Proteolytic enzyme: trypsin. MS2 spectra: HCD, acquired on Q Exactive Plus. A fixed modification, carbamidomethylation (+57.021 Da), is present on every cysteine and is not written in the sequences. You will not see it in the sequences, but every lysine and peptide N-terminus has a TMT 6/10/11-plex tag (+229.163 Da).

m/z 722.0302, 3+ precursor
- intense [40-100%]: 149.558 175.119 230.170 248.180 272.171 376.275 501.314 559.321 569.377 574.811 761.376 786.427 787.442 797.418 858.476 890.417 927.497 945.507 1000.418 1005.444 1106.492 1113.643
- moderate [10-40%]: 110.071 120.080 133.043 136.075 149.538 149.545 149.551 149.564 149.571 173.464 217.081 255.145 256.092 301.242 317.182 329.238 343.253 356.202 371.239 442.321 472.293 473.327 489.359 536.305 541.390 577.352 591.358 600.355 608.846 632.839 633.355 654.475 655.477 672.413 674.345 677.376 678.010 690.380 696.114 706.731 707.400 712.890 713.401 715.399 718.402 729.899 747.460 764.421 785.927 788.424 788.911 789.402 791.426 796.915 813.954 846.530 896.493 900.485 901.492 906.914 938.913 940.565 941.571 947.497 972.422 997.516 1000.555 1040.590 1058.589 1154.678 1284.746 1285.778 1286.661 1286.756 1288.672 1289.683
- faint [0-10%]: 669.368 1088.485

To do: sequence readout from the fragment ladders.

With a charge of 3+, the precursor at m/z 722.0302 amounts to 2163.069 Da as a neutral molecule.

y series (read from the C-terminus; start 19.018, water plus a proton):
y1 175.119: +156.101 = R
y2 272.171: +97.052 = P
y3 371.239: +99.068 = V
y ion 674.345: +303.106 = a gap (residues unknown)
y ion 761.376: +87.031 = S
y ion 890.417: +129.041 = E
y ion 1005.444: +115.027 = D
y ion 1106.492: +101.048 = T
What remains between the final y ion and the whole peptide (MH+)? 1057.58 = a gap (residues unknown)

b series, read from the N-terminus, starting from a proton (1.007):
b1 343.253: +342.246 = L/I with the terminal +229.16
b2 472.293: +129.040 = E
b4 672.413: +200.120 = possibly L/I + S, or T + V (order not shown)
b5 787.442: +115.029 = D
b6 858.476: +71.034 = A
b7 945.507: +87.031 = S
b8 1058.589: +113.082 = L/I

These singly charged ions give only part of the sequence: LE{200.120}DASLTDES{303.106}VPR. Leu and Ile weigh the same, so both are written L.

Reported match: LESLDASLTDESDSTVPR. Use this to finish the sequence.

SL weighs 200.116, for the gap of 200.120.
DST weighs 303.107, for the gap of 303.106.
Total: 2163.075 Da calculated, 2163.069 Da from the precursor.

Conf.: secure
Peaks accounted for: 175.119 is y1 | 230.170 is whole tag | 255.145 is y2-NH3 | 272.171 is y2 | 343.253 is b1 | 371.239 is y3 | 472.293 is b2 | 672.413 is b4 | 674.345 is y6 | 761.376 is y7 | 787.442 is b5 | 858.476 is b6 | 890.417 is y8 | 927.497 is b7-H2O | 945.507 is b7 | 1005.444 is y9 | 1058.589 is b8 | 1088.485 is y10-H2O | 1106.492 is y10